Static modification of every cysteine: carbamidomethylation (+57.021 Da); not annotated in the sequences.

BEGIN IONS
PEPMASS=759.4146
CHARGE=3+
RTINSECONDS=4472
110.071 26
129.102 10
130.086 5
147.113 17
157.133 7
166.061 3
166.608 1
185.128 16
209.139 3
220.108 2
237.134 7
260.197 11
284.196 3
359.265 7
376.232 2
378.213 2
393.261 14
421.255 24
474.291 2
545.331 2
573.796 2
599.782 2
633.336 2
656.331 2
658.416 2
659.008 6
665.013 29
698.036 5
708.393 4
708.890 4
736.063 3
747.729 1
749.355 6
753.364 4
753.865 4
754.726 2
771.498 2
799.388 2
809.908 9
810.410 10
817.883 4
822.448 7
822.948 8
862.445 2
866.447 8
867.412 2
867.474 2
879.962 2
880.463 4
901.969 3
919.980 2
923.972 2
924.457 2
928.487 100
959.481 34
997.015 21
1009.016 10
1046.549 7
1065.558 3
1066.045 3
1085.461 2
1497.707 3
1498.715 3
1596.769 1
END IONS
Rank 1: ALVHPDLDRETEEILADVLK
Est. probability: 0.99
Formula: C100H166N26O34; Theoretical neutral mass: 2275.2060 Da; Precursor mass error: +7.0 ppm; From protein: Eukaryotic translation initiation factor 6 (EIF6, P56537); Protein positions: 115-134; Organism: Homo sapiens; Measured neutral mass: 2275.222 Da; Stretches of unproven order: A1-L2, L7-D8, R9-E10, T11-E13
Matched peaks:
928.49	y16^2
959.48	b17^2
665.01	y17^3
110.07	H immonium
421.26	b4
997.02	y17^2
147.11	y1
185.13	b2
393.26	a4
260.20	y2
810.41	b14^2 13C
1009.02	b18^2
129.10	y1-H2O
809.91	b14^2
822.95	y14^2 13C
866.45	b15^2
237.13	internal VH
157.13	a2
359.27	y3
1046.55	y18^2
822.45	y14^2
130.09	y1-NH3
698.04	y18^3
753.87	b13^2 13C
753.36	b13^2
880.46	y15^2 13C
708.89	y12^2 13C
708.39	y12^2
209.14	internal VH-CO
901.97	b16^2
284.20	b3
1065.56	b19^2
545.33	y5
919.98	y16-NH3^2
879.96	y15^2
573.80	b10^2
474.29	y4
771.50	y7
658.42	y6
633.34	b6

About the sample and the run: The sample under study is from Homo sapiens. Sample details: clinical group: histologically normal; time: adult; material: lung; extract: basic reversed-phase peptide fractionation; method: basic reversed-phase fractionation, LTQ Orbitrap Velos; fraction: 22. Fragmentation was carried out by HCD.